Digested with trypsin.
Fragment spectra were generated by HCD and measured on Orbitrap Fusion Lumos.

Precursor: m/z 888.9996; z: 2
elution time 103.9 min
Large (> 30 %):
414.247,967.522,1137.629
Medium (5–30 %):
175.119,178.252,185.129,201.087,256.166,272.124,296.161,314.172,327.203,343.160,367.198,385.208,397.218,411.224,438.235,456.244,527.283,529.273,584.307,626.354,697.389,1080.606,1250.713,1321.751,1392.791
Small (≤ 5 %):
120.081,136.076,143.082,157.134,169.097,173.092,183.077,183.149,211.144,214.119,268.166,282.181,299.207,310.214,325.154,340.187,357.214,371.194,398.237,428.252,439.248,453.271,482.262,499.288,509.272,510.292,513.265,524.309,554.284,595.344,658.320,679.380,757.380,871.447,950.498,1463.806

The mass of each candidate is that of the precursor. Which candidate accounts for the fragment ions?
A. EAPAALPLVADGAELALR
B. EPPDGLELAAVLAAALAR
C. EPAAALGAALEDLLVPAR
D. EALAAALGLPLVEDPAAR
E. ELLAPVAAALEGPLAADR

D, namely EALAAALGLPLVEDPAAR.

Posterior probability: 99%
Assignments:
m/z 175.119: y1
m/z 414.247: y4
m/z 529.273: y5
m/z 658.320: y6
m/z 757.380: y7
m/z 967.522: y9
m/z 1080.606: y10
m/z 1137.629: y11
m/z 1250.713: y12
m/z 1321.751: y13
m/z 1392.791: y14
m/z 201.087: b2
m/z 314.172: b3
m/z 385.208: b4
m/z 456.244: b5
m/z 527.283: b6
m/z 697.389: b8
m/z 397.218: y4-NH3
m/z 950.498: y9-NH3
m/z 183.077: b2-H2O
m/z 296.161: b3-H2O
m/z 367.198: b4-H2O
m/z 438.235: b5-H2O
m/z 509.272: b6-H2O
m/z 679.380: b8-H2O
m/z 173.092: a2
m/z 357.214: a4
m/z 428.252: a5
m/z 499.288: a6
m/z 143.082: internal AA
m/z 157.134: internal AL-CO
m/z 169.097: internal PA
m/z 183.149: internal LP-CO
m/z 185.129: internal AL
m/z 211.144: internal LP
m/z 214.119: internal AAA
m/z 256.166: internal ALA
m/z 268.166: internal GLP
m/z 310.214: internal PLV
m/z 327.203: internal ALAA
m/z 554.284: internal PLVED